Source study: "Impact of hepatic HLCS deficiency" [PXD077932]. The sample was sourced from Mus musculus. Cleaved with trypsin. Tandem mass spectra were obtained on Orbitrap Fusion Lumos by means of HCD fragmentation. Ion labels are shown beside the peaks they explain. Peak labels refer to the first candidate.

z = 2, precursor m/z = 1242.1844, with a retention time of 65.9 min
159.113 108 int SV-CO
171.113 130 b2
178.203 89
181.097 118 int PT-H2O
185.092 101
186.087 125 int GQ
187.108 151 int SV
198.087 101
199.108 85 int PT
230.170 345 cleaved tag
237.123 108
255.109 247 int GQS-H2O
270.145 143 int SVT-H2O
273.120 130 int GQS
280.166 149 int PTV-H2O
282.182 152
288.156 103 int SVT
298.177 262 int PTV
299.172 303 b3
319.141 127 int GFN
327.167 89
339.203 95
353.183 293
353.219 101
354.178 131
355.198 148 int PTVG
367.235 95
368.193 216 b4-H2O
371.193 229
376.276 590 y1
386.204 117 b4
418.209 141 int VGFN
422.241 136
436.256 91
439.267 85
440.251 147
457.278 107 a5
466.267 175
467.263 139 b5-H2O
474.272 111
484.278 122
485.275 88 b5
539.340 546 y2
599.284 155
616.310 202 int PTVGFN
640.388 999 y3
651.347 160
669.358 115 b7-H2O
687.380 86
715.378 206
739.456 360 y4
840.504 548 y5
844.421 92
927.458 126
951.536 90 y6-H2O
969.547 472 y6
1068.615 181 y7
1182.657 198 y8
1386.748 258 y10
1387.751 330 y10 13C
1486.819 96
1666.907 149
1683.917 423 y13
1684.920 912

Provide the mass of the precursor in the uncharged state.
The value is 2482.354 Da, the product of (m/z − 1.00728) and 2.

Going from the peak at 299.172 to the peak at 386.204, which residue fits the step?
The gap comes to 87.032. The residue that fits is serine (S), residue mass 87.032.

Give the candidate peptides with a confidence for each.
LGQSVTTIPTVGFNVETVTYK[TMT6plex]
P(correct): 99%

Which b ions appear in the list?
b2, b3, b4 and b5.

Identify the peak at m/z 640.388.
The peak at m/z 640.388 comes from y3, that is, the last 3 residues (TYK), charge 1+.

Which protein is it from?
ADP-ribosylation factor 6 (Arf6, P62331), residues 35 to 55.

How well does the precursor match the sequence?
Calculated m/z: 1242.1834; error: +0.8 ppm.